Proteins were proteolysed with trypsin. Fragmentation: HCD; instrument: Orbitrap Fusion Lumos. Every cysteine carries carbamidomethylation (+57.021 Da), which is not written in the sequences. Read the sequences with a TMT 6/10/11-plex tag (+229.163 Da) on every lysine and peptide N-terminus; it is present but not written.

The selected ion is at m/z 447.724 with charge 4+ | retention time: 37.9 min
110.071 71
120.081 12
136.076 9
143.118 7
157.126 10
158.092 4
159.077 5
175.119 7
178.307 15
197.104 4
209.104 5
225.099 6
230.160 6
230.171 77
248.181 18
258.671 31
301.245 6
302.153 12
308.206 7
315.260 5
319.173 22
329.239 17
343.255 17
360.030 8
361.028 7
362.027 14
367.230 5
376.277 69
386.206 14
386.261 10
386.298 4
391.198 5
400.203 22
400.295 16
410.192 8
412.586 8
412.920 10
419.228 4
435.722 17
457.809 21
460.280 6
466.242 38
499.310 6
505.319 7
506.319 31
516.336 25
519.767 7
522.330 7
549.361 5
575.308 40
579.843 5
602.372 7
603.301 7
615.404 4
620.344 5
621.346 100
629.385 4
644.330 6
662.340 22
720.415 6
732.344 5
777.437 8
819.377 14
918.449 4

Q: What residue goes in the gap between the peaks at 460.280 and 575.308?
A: Peak-to-peak difference 115.028; matches aspartate (D), residue mass 115.027.

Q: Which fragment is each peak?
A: 175.119 y1 +R; 319.173 y3 +SG; 466.242 y4 +F; 603.301 y5 +H; 302.153 y5++; 732.344 y6 +E; 819.377 y7 +S; 410.192 y7++; 918.449 y8 +V; 329.239 b1 +V; 460.280 b2 +M; 575.308 b3 +D; 662.340 b4 +S; 400.203 b5++ +H; 435.722 b6++ +A; 158.092 y1-NH3; 644.330 b4-H2O; 391.198 b5-H2O++; 519.767 b8-H2O++; 301.245 a1; 110.071 immonium H; 120.081 immonium F; 230.171 intact tag

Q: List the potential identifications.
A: VMDSHAVSEHFSGR [99%]

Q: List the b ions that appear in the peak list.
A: b1, b2, b3, b4, b5 and b6.

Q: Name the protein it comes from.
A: Probable sarcosine oxidase (At2g24580, Q9SJA7), residues 120 to 133; the same sequence is also encoded elsewhere (other genes: 1).

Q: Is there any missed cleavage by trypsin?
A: None.

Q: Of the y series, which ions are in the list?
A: y1, y3, y4, y5, y6, y7 and y8.